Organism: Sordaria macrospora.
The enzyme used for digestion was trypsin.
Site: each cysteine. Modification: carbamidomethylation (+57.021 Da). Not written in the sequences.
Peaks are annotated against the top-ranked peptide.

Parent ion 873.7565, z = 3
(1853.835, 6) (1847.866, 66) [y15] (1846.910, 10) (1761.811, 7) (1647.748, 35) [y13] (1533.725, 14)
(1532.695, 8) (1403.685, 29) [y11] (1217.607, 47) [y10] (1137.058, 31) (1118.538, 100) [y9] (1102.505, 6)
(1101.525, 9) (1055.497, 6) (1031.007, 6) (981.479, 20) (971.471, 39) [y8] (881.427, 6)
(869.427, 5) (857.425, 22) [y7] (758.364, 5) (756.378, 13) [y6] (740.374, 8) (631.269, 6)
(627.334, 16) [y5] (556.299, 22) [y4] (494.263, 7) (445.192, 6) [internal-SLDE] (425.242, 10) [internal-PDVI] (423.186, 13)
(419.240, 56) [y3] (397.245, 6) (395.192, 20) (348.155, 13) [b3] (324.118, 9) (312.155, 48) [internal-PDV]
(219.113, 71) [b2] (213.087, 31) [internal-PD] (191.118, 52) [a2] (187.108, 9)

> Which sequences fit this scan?
1. FAEPDVISLDEWVFNTEAHPFR	0.99

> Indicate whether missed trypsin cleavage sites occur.
None were missed.

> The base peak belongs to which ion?
mz=1118.538; ion=y9; description=the last 9 residues (FNTEAHPFR), charge 1+

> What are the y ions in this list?
y3, y4, y5, y6, y7, y8, y9, y10, y11, y13 and y15.